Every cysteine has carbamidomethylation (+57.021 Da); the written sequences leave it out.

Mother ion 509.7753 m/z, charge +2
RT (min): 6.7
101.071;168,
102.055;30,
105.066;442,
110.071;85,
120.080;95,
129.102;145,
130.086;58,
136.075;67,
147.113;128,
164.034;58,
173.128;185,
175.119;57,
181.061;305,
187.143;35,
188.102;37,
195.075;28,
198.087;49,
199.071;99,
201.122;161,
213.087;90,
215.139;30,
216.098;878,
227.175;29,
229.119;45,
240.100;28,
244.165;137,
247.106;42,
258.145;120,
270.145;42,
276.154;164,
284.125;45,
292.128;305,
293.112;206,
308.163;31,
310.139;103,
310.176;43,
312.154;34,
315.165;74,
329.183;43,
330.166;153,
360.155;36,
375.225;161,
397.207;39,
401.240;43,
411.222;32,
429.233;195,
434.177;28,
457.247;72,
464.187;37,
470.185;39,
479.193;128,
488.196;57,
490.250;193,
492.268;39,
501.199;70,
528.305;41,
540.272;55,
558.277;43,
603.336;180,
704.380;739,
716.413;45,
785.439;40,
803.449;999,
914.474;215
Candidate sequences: {"SQVTLDVEK": "near certain"}
Modified residues: none
Molecular formula: C43H75N11O17
Assignments: 803.449: y_7 | 216.098: b_2 | 704.380: y_6 | 914.474: y_8-NH3 | 429.233: int VTLD | 490.250: y_4 | 173.128: int VT-CO | 603.336: y_5 | 101.071: imm(Q) | 276.154: y_2 | 375.225: y_3 | 201.122: int VT | 330.166: int TLD | 129.102: y_1-H2O | 147.113: y_1 | 258.145: y_2-H2O | 199.071: b_2-NH3 | 315.165: b_3 | 457.247: y_8-H2O++ | 130.086: y_1-NH3 | 198.087: b_2-H2O | 229.119: int LD | 329.183: int QVT | 785.439: y_7-H2O | 188.102: a_2 | 187.143: int TL-CO | 312.154: int TLD-H2O | 102.055: imm(E) | 215.139: int TL

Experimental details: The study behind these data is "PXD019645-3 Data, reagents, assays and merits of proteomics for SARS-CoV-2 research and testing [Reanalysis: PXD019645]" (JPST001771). The sample: material: cells. Protein cleavage by trypsin. For these measurements the instrument was Orbitrap Fusion Lumos.